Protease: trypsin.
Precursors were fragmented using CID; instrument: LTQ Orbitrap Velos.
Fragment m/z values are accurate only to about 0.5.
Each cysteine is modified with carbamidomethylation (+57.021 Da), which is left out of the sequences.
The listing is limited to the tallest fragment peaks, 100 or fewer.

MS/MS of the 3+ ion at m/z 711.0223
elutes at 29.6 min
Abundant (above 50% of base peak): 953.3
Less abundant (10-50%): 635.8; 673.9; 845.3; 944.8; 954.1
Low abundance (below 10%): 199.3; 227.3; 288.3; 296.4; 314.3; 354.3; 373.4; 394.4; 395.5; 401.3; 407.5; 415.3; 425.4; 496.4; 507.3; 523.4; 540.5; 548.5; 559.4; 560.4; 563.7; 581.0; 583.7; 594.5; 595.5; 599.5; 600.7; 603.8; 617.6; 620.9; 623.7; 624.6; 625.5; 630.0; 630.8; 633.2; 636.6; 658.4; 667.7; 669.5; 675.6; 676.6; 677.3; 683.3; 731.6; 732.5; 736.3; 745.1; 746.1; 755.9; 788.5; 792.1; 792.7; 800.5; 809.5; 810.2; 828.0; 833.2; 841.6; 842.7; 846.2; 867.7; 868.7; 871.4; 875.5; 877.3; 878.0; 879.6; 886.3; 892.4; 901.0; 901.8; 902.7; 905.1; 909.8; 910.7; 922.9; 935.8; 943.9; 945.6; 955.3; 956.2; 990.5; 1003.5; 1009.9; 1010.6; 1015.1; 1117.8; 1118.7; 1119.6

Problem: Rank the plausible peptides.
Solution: {"LISEAESHFSQGNHAEAVAK[+6.0201]": "99%"}

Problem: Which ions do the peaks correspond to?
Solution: y4 = 394.4, y6 = 594.5, y7 = 731.6, y12++ = 633.2, y14++ = 745.1, y15++ = 809.5, y17++ = 909.8, y18++ = 953.3, b2 = 227.3, b17++ = 905.1, b3-H2O = 296.4, a2 = 199.3, y18+++ or b12-NH3++ = 635.8, y16++ or y8 = 845.3, y6 isotope = 595.5

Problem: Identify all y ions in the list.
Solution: y4, y6, y7, y12, y14, y15, y17 and y18.

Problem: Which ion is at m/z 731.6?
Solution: m/z 731.6 is identified as y7, representing the last 7 residues (HAEAVAK), charge 1+.